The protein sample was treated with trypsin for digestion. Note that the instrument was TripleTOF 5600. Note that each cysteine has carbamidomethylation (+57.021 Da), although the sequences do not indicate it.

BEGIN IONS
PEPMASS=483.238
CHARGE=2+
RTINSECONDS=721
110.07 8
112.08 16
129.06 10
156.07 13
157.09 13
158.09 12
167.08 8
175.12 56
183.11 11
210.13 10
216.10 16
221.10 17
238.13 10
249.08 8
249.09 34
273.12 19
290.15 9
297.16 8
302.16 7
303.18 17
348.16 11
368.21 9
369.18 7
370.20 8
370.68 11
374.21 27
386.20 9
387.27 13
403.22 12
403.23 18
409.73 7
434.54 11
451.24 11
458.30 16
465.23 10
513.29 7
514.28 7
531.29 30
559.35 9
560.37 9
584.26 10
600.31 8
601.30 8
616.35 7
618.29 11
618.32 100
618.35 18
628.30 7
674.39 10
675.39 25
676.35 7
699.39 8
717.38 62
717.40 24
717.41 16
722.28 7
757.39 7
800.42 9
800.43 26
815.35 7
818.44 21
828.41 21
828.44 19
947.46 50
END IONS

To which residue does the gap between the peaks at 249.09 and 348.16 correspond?
The step is 99.07; valine (V) has residue mass 99.07 and matches it.

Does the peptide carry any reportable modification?
Yes - oxidation on M1.

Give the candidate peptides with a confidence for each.
M(+15.99)TVSQIDR
Match confidence: 0.99

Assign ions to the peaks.
- y1, 175.12
- y2, 290.15
- y3, 403.23
- y4, 531.29
- y5, 618.32
- y6, 717.40
- y7, 818.44
- y7++, 409.73
- b2, 249.09
- b3, 348.16
- y1-NH3, 158.09
- y2-NH3, 273.12
- y3-NH3, 386.20
- y5-H2O, 600.31
- y5-NH3, 601.30
- y6-H2O, 699.39
- y7-H2O, 800.42
- a2, 221.10